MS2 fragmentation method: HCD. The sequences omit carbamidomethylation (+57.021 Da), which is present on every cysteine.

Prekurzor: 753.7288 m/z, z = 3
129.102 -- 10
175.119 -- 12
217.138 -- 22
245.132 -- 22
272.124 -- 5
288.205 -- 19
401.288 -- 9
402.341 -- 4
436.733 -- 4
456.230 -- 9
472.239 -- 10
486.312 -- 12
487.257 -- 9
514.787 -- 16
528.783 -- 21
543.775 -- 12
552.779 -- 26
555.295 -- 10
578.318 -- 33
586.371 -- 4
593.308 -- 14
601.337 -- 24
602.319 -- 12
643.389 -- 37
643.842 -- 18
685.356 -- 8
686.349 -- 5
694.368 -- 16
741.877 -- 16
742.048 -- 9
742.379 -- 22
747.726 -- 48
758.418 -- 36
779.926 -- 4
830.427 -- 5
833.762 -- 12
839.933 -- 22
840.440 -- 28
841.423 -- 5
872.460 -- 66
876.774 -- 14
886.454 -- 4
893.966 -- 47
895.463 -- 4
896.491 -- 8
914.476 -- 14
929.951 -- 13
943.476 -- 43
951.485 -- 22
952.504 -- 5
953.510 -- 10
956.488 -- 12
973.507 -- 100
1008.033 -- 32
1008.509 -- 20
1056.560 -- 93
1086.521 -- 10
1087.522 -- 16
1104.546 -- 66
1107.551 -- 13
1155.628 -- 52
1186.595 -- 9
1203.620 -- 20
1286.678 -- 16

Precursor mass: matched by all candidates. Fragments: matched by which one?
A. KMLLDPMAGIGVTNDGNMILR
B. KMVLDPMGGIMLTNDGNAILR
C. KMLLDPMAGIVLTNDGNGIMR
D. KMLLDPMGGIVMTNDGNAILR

The answer is KMLLDPMGGIVMTNDGNAILR, option D.

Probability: 0.99
Fragment assignments: [(175.119, "y1"), (288.205, "y2"), (401.288, "y3"), (586.371, "y5"), (643.389, "y6"), (758.418, "y7"), (872.460, "y8"), (436.733, "y8++"), (973.507, "y9"), (487.257, "y9++"), (1104.546, "y10"), (552.779, "y10++"), (1203.620, "y11"), (486.312, "b4"), (601.337, "b5"), (886.454, "b8"), (943.476, "b9"), (472.239, "b9++"), (1056.560, "b10"), (528.783, "b10++"), (1155.628, "b11"), (578.318, "b11++"), (1286.678, "b12"), (643.842, "b12++"), (694.368, "b13++"), (929.951, "b18++"), (956.488, "y9-NH3"), (1087.522, "y10-NH3"), (543.775, "y10-H2O++"), (1186.595, "y11-NH3"), (593.308, "y11-H2O++"), (685.356, "b13-H2O++"), (742.379, "b14-H2O++"), (747.726, "precursor-H2O+++"), (217.138, "int. ML-CO"), (245.132, "int. ML"), (456.230, "int. PMGGI"), (555.295, "int. PMGGIV")]